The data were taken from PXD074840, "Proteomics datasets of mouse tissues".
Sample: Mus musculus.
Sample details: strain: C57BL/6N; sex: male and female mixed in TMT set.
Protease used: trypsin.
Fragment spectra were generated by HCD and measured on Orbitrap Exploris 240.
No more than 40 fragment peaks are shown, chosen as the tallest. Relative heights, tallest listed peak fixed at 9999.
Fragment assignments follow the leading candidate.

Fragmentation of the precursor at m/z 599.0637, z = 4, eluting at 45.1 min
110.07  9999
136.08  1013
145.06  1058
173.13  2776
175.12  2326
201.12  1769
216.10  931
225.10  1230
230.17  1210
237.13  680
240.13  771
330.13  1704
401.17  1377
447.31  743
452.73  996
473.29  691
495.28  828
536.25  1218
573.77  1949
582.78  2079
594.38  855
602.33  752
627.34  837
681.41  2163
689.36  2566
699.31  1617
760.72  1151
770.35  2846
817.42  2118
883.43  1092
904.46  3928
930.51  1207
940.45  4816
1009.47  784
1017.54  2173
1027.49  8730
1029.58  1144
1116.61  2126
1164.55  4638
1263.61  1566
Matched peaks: 110.07: immonium H; 136.08: immonium Y; 145.06: SG internal; 173.13: a2; 175.12: y1; 201.12: b2; 216.10: SGA internal; 225.10: HS internal; 230.17: whole tag; 237.13: VH internal; 240.13: b3-18; 473.29: K[+229.1629]D internal; 536.25: y4; 573.77: y10-18(2+); 582.78: y10(2+); 602.33: EK[+229.1629]D internal; 689.36: SEK[+229.1629]D internal; 699.31: y5; 760.72: y19(3+); 770.35: y6; 883.43: y7; 940.45: y8; 1009.47: y9-18; 1017.54: b8; 1027.49: y9; 1164.55: y10; 1263.61: y11
Top hit: ISGASEK[+229.1629]DIVHSGLAYTMER 0.99
Error: -0.1 ppm
Protein's organism: Mus musculus
Order taken from the database: G3-D8, T17-E19